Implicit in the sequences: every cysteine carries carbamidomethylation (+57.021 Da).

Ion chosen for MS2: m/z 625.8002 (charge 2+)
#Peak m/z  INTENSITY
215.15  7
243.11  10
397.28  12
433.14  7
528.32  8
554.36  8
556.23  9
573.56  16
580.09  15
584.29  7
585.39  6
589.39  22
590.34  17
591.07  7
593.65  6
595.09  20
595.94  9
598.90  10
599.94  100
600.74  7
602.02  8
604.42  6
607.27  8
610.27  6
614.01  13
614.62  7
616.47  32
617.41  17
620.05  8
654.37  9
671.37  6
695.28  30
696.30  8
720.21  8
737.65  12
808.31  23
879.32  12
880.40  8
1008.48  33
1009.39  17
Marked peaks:
433.14 → y3 +EER
580.09 → y4 +F
695.28 → y5 +D
808.31 → y6 +L
879.32 → y7 +A
1008.48 → y8 +E
243.11 → b2 +IE
556.23 → b5 +EAL
671.37 → b6 +D
215.15 → a2
616.47 → precursor-H2O++
696.30 → y5 isotope
880.40 → y7 isotope
1009.39 → y8 isotope
Ranking:
1) IEEALDFEER (0.99)
Elemental formula: C54H83N13O21
Monoisotopic mass: 1249.5826 Da
Precursor mass error: +2.6 ppm
Share of listed intensity explained: 38%
Cleavages seen: 6 of 9
Residues the ladder does not order: I1-E2, E8-R10

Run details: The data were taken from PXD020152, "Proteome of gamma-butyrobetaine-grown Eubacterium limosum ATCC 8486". The sample originates from Eubacterium limosum. The sample: strain: ATCC 8486; genome: CP019962.1; material: cells; treatment: gamma-butyrobetaine as growth substrate; dose: 50 mM; medium: defined anaerobic low salt medium. Protease for the digest: trypsin. Instrument of acquisition: Orbitrap Fusion. MS2 resolution: low (0.5 m/z tolerance).